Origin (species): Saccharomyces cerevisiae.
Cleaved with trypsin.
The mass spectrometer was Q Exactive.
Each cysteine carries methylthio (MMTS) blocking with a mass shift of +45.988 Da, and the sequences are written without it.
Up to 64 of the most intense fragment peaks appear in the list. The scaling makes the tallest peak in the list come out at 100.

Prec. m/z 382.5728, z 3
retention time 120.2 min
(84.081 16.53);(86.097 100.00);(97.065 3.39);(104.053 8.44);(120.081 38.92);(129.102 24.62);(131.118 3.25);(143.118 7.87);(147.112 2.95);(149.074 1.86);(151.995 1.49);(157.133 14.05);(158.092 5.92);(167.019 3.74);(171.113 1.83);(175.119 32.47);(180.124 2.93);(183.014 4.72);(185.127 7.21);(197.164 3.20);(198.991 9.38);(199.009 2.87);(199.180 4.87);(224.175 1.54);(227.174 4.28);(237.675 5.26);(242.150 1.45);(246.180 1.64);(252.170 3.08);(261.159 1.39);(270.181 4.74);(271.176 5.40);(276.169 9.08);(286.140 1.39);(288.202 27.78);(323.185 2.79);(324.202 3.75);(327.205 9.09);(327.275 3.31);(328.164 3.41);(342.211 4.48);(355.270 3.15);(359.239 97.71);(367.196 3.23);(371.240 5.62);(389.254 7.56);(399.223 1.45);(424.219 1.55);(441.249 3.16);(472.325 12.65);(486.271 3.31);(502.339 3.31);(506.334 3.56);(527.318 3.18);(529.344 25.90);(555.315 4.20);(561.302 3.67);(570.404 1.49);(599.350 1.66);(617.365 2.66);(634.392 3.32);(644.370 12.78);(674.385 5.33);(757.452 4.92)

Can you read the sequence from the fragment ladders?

The uncharged mass of the precursor at m/z 382.5728 (3+) is 1144.697 Da.

y series, C-terminal end first, starting from the mass of water plus a proton (19.018):
y1 175.119: +156.101 = R
y2 288.202: +113.083 = L/I
y3 359.239: +71.037 = A
y4 472.325: +113.086 = L/I
y5 529.344: +57.019 = G
y6 644.370: +115.026 = tentatively D
y7 757.452: +113.082 = L/I
From the final y ion to the whole peptide (MH+): 388.25 = a gap, not read here

Beginning at a proton (1.007), read the b ions from the N-terminus:
b2 276.169: +275.162 = a gap that fits F + K (order open)
b3 389.254: +113.085 = L/I
b4 502.339: +113.085 = L/I
b5 617.365: +115.026 = tentatively D
b6 674.385: +57.020 = G

Reading, N- to C-terminus: [275.162 Da]LL[115.026 Da]GLALR (unresolved stretches are given as masses). Mass does not tell L from I, so L stands for either.

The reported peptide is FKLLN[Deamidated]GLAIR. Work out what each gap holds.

- FK: calculated 275.163, observed 275.162
- N[Deamidated]: calculated 115.027, observed 115.026
Peptide mass: 1144.697 Da (calculated).

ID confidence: 0.99
Matched peaks: 175.119 (y1); 288.202 (y2); 359.239 (y3); 180.124 (y3++); 472.325 (y4); 529.344 (y5); 644.370 (y6); 757.452 (y7); 276.169 (b2); 389.254 (b3); 502.339 (b4); 617.365 (b5); 674.385 (b6); 158.092 (y1-NH3); 271.176 (y2-NH3); 342.211 (y3-NH3); 371.240 (b3-H2O); 599.350 (b5-H2O); 143.118 (GL-CO internal); 157.133 (LA-CO internal); 171.113 (GL internal); 185.127 (LA internal); 199.180 (LL-CO internal); 227.174 (LL internal); 242.150 (GLA internal); 286.140 (LN[Deamidated]G internal); 355.270 (KLL internal); 399.223 (LLN[Deamidated]G internal); 84.081 (Imm-K-NH3); 86.097 (Imm-L/I); 120.081 (Imm-F)